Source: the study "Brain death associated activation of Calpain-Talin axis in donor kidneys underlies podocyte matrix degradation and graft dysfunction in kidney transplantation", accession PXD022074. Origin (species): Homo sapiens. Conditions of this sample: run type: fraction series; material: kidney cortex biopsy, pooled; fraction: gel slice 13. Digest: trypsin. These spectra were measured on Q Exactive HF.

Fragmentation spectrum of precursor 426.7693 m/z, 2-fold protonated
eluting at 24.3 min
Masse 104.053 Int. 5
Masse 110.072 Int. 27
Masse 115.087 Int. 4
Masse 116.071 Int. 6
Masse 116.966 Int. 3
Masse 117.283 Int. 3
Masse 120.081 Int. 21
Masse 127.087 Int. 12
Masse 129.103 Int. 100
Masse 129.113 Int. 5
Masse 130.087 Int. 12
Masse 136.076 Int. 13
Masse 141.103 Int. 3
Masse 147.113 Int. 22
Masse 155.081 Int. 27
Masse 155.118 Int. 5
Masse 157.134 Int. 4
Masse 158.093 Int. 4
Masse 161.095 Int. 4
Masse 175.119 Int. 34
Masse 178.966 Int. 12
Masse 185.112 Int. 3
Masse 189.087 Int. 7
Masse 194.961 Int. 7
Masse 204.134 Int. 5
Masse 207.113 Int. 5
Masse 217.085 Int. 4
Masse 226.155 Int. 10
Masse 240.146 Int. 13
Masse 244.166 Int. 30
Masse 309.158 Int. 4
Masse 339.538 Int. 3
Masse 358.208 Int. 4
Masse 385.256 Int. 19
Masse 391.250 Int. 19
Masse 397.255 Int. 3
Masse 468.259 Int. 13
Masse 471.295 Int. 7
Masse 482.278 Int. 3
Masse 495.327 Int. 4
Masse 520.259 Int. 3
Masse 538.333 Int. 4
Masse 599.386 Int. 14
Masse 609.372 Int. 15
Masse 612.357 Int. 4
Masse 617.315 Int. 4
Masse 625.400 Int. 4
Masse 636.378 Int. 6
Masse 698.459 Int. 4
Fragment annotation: 127.087 a2 | 129.103 y1-H2O | 130.087 y1-NH3 | 147.113 y1 | 155.081 b2 | 226.155 a3 | 244.166 y2 | 358.208 y3 | 471.295 y4 | 495.327 b5 | 599.386 y5 | 609.372 b6 | 698.459 y6
What it could be: {"[+26.0157]-AGVKINPK": "75%", "other": "25%"}
Precursor neutral mass: 851.524 Da